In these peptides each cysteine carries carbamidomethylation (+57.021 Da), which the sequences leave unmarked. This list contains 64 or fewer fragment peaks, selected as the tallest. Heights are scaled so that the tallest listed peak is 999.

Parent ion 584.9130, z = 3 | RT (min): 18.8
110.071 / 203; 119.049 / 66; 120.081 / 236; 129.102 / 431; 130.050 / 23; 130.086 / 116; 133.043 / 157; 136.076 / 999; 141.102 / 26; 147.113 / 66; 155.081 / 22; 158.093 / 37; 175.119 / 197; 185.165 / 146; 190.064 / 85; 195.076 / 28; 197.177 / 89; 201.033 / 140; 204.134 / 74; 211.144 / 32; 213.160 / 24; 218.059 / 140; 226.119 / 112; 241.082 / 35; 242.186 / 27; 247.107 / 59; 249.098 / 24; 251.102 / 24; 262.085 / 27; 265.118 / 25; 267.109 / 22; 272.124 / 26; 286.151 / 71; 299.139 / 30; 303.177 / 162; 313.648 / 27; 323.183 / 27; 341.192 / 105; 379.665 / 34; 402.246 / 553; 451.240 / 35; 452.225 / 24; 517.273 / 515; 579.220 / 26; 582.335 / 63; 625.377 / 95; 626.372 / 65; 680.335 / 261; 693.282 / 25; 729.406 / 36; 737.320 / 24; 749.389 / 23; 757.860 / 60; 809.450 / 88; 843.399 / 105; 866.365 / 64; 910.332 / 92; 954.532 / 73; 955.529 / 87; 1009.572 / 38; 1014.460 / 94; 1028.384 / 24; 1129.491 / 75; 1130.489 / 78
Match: GCYDKDGNYYDVGAR
ID confidence: 0.99
Other contenders: -
Modifications: only the fixed ones
Elemental formula: C74H105N21O27S
Monoisotopic mass: 1751.7209 Da
Error: -2.2 ppm
Share of listed intensity explained: 54%
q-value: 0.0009
From protein: Mucin-5B (MUC5B, Q9HC84)
Position in protein: 1219-1233
Neutral mass: 1751.717 Da
Order not shown by the fragments: G1-C2, Y3-K5, G7-N8, G13-A14
Marked peaks:
175.12	y1+ +R
303.18	y3+ +GA
402.25	y4+ +V
517.27	y5+ +D
680.34	y6+ +Y
843.40	y7+ +Y
1014.46	y9+ +GN
1129.49	y10+ +D
218.06	b2+ +GC
910.33	b8+
158.09	y1-NH3+
286.15	y3-NH3+
190.06	a2+
272.12	internal DVG
133.04	Imm-C(cam)
136.08	Imm-Y
1130.49	y10+ isotope

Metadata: Source species: Homo sapiens. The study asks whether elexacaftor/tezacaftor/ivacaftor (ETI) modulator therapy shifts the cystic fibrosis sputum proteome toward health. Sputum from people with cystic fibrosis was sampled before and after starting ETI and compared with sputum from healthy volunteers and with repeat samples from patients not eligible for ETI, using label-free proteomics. Recorded for this sample: material: sputum. Proteins were digested with trypsin. The instrument used was Q Exactive HF.